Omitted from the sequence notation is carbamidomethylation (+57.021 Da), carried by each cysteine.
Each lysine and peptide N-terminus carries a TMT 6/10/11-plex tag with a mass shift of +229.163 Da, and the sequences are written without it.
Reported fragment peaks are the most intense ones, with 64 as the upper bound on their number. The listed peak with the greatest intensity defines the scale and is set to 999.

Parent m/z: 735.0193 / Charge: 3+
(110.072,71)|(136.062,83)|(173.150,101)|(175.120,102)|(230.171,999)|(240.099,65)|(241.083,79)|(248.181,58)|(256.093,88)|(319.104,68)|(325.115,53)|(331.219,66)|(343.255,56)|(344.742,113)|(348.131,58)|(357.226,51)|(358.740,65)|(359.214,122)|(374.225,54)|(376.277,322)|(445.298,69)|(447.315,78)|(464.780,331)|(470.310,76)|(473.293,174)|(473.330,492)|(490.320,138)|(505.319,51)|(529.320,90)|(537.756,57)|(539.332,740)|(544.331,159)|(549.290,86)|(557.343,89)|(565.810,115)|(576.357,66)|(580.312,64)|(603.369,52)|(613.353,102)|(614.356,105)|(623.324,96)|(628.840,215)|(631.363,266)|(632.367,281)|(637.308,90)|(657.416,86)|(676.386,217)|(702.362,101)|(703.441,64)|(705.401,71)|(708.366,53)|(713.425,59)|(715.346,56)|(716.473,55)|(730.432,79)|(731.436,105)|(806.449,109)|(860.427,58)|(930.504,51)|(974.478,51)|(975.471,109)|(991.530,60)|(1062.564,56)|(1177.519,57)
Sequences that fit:
1. EKPDSDDS(ph)DGENK (prob. 98%)
Mods: phosphorylation on S8
Formula: C79[13C]12H147N19[15N]3O38P
Calculated mass: 2202.0298 Da
Error: +2.8 ppm
Explained intensity: 37%
Backbone bonds with an ion: 8 of 12
From protein: Protein IWS1 homolog (Iws1, Q8C1D8)
Position in protein: 273-285
Neutral mass: 2202.036 Da
Order not shown by the fragments: P3-D4, S5-D6, S8-D9, G10-E11
Peak identities:
230.171	intact tag
331.219	a1
358.740	b2(2+)
359.214	b1
376.277	y1
464.780	b4(2+)
473.293	y2-NH3
490.320	y2
565.810	b6(2+)
623.324	b7(2+)
676.386	y4
702.362	p-H3PO4(3+)
715.346	b9-H3PO4(2+)
716.473	b2
860.427	y6-H3PO4
975.471	y7-H3PO4
1177.519	y9-H3PO4

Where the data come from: Sample organism: Mus musculus. Sample conditions: strain: C57BL/6J; material: pancreatic islets.